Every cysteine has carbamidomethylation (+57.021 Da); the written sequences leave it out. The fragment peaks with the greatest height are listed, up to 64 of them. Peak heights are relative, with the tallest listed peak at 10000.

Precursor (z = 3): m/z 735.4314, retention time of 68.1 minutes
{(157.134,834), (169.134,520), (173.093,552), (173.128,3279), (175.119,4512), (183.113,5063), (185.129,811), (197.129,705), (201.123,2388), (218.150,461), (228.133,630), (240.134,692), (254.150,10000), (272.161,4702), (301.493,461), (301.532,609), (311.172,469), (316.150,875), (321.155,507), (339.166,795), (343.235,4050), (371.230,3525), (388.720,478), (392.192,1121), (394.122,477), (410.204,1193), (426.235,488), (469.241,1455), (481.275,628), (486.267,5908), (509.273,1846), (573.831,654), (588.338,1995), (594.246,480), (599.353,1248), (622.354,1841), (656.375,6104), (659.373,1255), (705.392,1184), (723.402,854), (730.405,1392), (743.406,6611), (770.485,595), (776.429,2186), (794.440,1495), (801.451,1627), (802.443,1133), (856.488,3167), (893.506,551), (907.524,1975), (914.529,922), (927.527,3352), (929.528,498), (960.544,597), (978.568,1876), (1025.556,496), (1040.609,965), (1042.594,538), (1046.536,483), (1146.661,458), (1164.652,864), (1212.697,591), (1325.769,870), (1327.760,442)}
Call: VTAVPGPSAVLTALALSGLPVDR
Confidence: confident, 99%
Calculated mass: 2203.2576 Da; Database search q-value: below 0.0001; Protein: Ribosomal RNA small subunit methyltransferase I (rsmI, A0ABY6I9D1); Taxon: Streptomyces peucetius
Ion assignments: internal AL-CO 157.13 | internal VP-CO 169.13 | internal TA 173.09 | a2 173.13 | y1 175.12 | b2-H2O 183.11 | internal AL 185.13 | internal VP 197.13 | b2 201.12 | b3-H2O 254.15 | b3 272.16 | internal PGPS 339.17 | a4 343.24 | b4 371.23 | internal PGPSA 410.20 | y4-NH3 469.24 | y4 486.27 | internal PGPSAV 509.27 | y5 599.35 | b7 622.35 | y6 656.38 | y7 743.41 | y8 856.49 | y9 927.53 | y10 1040.61 | b13-H2O 1146.66 | b13 1164.65 | y12 1212.70 | y13 1325.77

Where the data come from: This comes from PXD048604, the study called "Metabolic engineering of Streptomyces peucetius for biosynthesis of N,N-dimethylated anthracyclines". The sample is from Streptomyces peucetius subsp. caesius. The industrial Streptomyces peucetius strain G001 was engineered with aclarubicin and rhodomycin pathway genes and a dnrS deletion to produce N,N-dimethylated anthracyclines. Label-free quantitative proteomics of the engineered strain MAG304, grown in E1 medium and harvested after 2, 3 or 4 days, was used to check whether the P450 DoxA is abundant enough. Digestion: trypsin. Instrument: Q Exactive HF, HCD.